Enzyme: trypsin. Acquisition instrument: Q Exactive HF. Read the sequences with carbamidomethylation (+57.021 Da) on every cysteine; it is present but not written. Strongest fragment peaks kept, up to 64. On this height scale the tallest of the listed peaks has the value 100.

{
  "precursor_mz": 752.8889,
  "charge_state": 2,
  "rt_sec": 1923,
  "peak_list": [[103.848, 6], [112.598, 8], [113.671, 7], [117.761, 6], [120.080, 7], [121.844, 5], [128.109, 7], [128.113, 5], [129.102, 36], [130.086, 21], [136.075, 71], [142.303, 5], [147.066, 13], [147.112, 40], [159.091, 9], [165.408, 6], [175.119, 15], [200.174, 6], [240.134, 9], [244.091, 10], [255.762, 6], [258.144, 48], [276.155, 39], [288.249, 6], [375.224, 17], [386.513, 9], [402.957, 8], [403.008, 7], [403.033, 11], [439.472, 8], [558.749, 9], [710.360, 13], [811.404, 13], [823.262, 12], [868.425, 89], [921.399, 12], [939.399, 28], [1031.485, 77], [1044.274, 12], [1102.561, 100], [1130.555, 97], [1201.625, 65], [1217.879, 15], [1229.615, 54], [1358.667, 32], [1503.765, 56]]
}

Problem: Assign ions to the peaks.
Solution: y1+ +K (147.112), y2+ +E (276.155), y3+ +V (375.224), b7+ (710.360), b8+ +T (811.404), b9+ +G (868.425), b10+ +Y (1031.485), b11+ +V (1130.555), b12+ +V (1229.615), b13+ +E (1358.667), y1-H2O+ (129.102), y1-NH3+ (130.086), y2-H2O+ (258.144), a11+ (1102.561), a12+ (1201.625), Imm-Y (136.075)

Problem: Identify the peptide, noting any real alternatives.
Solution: RDGNAPVTGYVVEK
Estimated probability: 99%
Other contenders: none in contention

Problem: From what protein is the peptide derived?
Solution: non-specific serine/threonine protein kinase (A0A5K4ELN3), residues 1873 to 1886 (other genes whose proteins hold it: 1).

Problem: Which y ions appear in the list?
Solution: y1, y2 and y3.

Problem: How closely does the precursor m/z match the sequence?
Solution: Error -3.3 ppm vs. calculated m/z 752.8914.